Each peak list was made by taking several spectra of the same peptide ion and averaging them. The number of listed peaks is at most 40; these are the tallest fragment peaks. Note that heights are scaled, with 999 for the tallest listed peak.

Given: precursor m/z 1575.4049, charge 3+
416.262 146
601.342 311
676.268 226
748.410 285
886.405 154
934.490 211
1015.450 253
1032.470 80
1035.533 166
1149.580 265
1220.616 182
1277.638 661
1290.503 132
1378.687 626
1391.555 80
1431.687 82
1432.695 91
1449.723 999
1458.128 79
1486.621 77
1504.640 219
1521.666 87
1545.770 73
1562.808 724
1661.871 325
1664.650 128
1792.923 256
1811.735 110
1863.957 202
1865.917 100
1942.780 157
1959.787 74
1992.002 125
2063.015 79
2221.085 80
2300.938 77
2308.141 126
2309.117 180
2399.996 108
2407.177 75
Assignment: QPEHSNPLEC(cam)DTLC(cam)FMGTTVVSGTAQAMVIATGANTWFGQLAGR
P(correct): 99%
Modified residues: carbamidomethylation on C10 and carbamidomethylation on C14
Formula: C202H315N57O66S4
Intensity explained: 93%
Source protein: Magnesium-transporting ATPase, P-type 1 (mgtA, P0ABB8)
Residues: 227-270
Matched peaks:
y4: 416.262
y6: 601.342
b6-NH3: 676.268
y7: 748.410
b8-NH3: 886.405
y8: 934.490
b9-NH3: 1015.450
b9: 1032.470
y9: 1035.533
y10: 1149.580
y11: 1220.616
y12: 1277.638
b11-NH3: 1290.503
y13: 1378.687
b12-NH3: 1391.555
y14-NH3: 1432.695
y14: 1449.723
b27-NH3^2+: 1458.128
b13-NH3: 1504.640
b13: 1521.666
y15-NH3: 1545.770
y15: 1562.808
y16: 1661.871
b14-NH3: 1664.650
y17: 1792.923
b15-NH3: 1811.735
y18: 1863.957
b16-NH3: 1942.780
b16: 1959.787
y19: 1992.002
b20-NH3: 2300.938
y23: 2308.141
y23 isotope: 2309.117

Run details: Sample: Escherichia coli. How were the ions fragmented? By HCD.